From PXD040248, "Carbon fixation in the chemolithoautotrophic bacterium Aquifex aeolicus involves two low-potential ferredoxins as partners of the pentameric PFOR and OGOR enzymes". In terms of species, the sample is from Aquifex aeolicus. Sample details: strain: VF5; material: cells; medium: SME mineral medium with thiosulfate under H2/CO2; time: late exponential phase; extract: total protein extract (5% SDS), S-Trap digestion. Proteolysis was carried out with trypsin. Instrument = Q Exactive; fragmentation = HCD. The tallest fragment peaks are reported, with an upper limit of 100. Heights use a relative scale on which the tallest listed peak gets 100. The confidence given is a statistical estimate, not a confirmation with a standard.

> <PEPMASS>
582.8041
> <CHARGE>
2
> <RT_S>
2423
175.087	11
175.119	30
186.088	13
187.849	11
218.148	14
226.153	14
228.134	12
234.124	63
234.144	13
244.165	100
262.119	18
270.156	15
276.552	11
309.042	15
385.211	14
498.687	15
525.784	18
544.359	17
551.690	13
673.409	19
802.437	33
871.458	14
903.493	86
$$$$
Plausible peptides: {"NFTEEQIKR": "99%"}
Formula: C50H81N15O17 | Error: +0.1 ppm | Matched intensity: 50% | Bond coverage: 6 of 8 | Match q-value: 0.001 | From protein: Molybdopterin-synthase adenylyltransferase (moeB, O67348) | Location: 3-11 | Termini: one end was not made by the enzyme
Interpreted peaks: {"y1": 175.119, "a2": 234.124, "b2": 262.119, "y8++": 525.784, "y4": 544.359, "y5": 673.409, "y6": 802.437, "y7": 903.493}